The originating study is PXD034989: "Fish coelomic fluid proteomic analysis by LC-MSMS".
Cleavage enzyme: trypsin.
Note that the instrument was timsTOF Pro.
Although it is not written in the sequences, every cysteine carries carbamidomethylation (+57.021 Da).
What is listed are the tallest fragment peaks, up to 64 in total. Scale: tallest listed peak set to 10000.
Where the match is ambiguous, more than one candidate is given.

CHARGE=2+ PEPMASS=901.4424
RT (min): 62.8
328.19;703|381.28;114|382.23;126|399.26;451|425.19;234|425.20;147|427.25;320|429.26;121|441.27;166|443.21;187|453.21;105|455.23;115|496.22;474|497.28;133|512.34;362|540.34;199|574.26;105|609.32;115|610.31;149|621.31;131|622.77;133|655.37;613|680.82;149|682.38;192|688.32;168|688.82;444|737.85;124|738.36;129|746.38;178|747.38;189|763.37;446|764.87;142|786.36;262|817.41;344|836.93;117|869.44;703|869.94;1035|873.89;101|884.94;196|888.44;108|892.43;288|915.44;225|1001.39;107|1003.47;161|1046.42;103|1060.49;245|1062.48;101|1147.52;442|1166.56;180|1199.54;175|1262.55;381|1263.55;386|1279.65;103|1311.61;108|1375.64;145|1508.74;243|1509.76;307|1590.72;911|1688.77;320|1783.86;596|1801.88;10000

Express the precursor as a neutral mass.
Taking the proton mass 1.00728 off the m/z and then multiplying by 2 gives 1800.870 Da.

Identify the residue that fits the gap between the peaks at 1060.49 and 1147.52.
The gap comes to 87.03. The residue that fits is serine (S), residue mass 87.03.

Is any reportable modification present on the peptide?
Yes, oxidation on M16.

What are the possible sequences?
LVDVLDSGDAAHLAMM(+15.99)K
Conf.: 0.90
Also possible: LVDVLDSGDAAHLAM(+15.99)MK - 0.10

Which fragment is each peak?
328.19: b3 | 399.26: a4 | 425.19: y3 | 427.25: b4 | 443.21: int. DVLD | 496.22: y4 | 512.34: a5 | 540.34: b5 | 574.26: y11^2 | 622.77: y12-H2O^2 | 655.37: b6 | 688.32: y13^2 | 737.85: y14^2 | 746.38: y6 | 786.36: y15-H2O^2 | 817.41: y7 | 869.44: prec-CH4SO^2 | 869.94: prec-CH4SO^2 iso1 | 888.44: y8 | 892.43: prec-H2O^2 | 1003.47: y9 | 1060.49: y10 | 1147.52: y11 | 1262.55: y12 | 1263.55: y12 iso1 | 1375.64: y13 | 1508.74: b15 | 1688.77: y16 | 1801.88: prec

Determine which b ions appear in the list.
b3, b4, b5, b6 and b15.

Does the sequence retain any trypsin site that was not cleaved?
Missed cleavages: none.